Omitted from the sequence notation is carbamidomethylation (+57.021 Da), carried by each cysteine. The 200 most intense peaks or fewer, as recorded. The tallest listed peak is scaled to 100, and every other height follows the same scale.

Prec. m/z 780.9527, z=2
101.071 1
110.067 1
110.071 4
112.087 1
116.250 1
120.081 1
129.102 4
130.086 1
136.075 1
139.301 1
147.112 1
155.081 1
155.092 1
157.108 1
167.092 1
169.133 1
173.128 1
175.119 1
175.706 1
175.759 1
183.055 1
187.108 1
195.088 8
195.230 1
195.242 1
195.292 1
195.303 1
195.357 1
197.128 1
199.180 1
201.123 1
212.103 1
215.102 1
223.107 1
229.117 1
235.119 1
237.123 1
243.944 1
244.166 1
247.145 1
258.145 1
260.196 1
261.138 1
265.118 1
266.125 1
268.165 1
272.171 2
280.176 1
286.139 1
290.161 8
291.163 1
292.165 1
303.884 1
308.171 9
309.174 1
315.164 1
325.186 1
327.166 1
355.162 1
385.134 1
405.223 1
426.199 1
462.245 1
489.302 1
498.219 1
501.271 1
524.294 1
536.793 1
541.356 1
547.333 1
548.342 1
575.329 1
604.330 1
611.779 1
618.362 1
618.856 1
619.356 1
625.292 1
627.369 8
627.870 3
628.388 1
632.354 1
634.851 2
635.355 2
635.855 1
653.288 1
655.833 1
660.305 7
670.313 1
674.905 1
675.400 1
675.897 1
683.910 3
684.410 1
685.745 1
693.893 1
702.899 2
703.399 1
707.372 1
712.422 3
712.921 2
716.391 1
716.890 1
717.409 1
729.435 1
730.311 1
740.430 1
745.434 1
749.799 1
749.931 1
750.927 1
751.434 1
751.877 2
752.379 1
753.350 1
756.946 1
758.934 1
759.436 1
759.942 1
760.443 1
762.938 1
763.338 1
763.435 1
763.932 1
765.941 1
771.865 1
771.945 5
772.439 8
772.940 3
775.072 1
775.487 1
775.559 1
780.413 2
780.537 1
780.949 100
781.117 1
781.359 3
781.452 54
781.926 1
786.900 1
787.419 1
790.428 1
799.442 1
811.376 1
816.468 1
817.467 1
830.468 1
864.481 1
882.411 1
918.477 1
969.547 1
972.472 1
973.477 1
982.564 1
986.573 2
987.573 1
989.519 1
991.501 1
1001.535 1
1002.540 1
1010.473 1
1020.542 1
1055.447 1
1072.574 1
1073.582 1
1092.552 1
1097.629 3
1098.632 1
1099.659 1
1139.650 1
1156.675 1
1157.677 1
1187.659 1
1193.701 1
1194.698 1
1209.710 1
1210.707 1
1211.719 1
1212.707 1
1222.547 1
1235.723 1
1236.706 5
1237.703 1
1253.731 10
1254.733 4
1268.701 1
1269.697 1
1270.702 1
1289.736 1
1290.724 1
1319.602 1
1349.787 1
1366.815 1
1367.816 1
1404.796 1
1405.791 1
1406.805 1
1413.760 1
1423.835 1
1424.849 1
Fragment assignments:
* 110.071 = imm H
* 112.087 = imm R-NH3
* 155.081 = PG internal
* 157.108 = y1-H2O
* 167.092 = a2
* 173.128 = LS-CO internal
* 175.119 = y1
* 195.088 = b2
* 201.123 = LS internal
* 258.145 = GLS internal
* 268.165 = GLP internal
* 272.171 = y2
* 280.176 = a3
* 290.161 = b3-H2O
* 291.163 = b3-H2O M+1
* 308.171 = b3
* 309.174 = b3 M+1
* 325.186 = GLPG internal
* 405.223 = b4
* 462.245 = b5
* 541.356 = y4
* 547.333 = a6
* 575.329 = b6
* 618.362 = y12-H2O²⁺
* 618.856 = y12-NH3²⁺
* 619.356 = y12-NH3²⁺ M+1
* 627.369 = y12²⁺
* 627.870 = y12²⁺ M+1
* 628.388 = y5
* 632.354 = b7
* 674.905 = y13-H2O²⁺
* 675.400 = y13-NH3²⁺
* 675.897 = y13-NH3²⁺ M+1
* 683.910 = y13²⁺
* 684.410 = y13²⁺ M+1
* 693.893 = b14²⁺
* 712.422 = y14²⁺
* 712.921 = y14²⁺ M+1
* 729.435 = y6
* 745.434 = b8
* 771.945 = prec-H2O²⁺
* 772.439 = prec-NH3²⁺
* 772.940 = prec-NH3²⁺ M+1
* 780.949 = prec²⁺
* 781.452 = prec²⁺ M+1
* 799.442 = y7-NH3
* 816.468 = y7
* 817.467 = y7 M+1
* 969.547 = y9-NH3
* 986.573 = y9
* 987.573 = y9 M+1
* 1020.542 = b11
* 1099.659 = y10
* 1139.650 = y11-NH3
* 1156.675 = y11
* 1157.677 = y11 M+1
* 1235.723 = y12-H2O
* 1236.706 = y12-NH3
* 1237.703 = y12-NH3 M+1
* 1253.731 = y12
* 1254.733 = y12 M+1
* 1289.736 = b13
* 1349.787 = y13-NH3
* 1366.815 = y13
* 1367.816 = y13 M+1
* 1406.805 = y14-NH3
* 1423.835 = y14
* 1424.849 = y14 M+1
Top candidate: HGLPGIGLSTSLRPR
Confidence in the match: 99%
Modified residues: none
Elemental formula: C68H117N23O19
Monoisotopic mass: 1559.8896 Da
Precursor mass error: +0.8 ppm
Matched intensity: 77%
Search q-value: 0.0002
Source protein: Ryanodine receptor 2 (RYR2, Q92736)
Protein positions: 1746-1760
Species: Homo sapiens
Neutral mass: 1559.891 Da
Order not shown by the fragments: L12-R13

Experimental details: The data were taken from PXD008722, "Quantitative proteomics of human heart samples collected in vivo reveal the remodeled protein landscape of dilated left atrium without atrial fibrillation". Origin (species): Homo sapiens. Recorded for this sample: material: right atrium biopsy; clinical group: mitral valve regurgitation; fraction: 6. The proteins underwent trypsin digestion. Run on Q Exactive, fragmented with HCD.